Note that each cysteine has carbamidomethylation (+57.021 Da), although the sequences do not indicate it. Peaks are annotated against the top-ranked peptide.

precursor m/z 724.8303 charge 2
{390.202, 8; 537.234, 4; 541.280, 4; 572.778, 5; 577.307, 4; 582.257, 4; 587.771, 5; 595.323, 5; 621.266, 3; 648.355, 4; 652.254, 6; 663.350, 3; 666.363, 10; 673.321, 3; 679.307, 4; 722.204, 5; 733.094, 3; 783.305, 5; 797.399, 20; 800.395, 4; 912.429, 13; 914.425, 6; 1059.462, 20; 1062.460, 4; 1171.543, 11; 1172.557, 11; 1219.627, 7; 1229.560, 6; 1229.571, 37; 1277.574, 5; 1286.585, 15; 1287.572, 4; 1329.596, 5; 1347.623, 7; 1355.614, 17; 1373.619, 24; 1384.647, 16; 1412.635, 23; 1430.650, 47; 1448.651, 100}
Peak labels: 390.202 y5+; 537.234 y6+ +M[Oxidation]; 652.254 y7+ +D; 783.305 y8+ +M; 1347.623 y14+; 595.323 b6+; 666.363 b7+ +A; 797.399 b8+ +M; 912.429 b9+ +D; 1059.462 b10+ +M[Oxidation]; 1172.557 b11+ +L; 1229.560 b12+ +G; 1286.585 b13+ +G; 1373.619 b14+ +S; 1329.596 y14-H2O+; 577.307 b6-H2O+; 648.355 b7-H2O+; 1355.614 b14-H2O+; 1448.651 precursor+
Top hit: TAIHTAAMDM[Oxidation]LGGSG, 0.99
Elemental formula: C58H97N17O22S2
Monoisotopic mass: 1447.6436 Da
Error: +1.7 ppm
Matched intensity: 58%
Bonds covered: 10 of 14
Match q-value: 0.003
Precursor neutral mass: 1447.646 Da
Residues the ladder does not order: A2-A6

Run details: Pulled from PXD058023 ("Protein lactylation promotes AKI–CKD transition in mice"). Sample organism: Mus musculus. Sample conditions: material: kidney. The protein sample was treated with trypsin for digestion. Run on timsTOF Pro. Note that fragments of known charge are reported as if singly charged.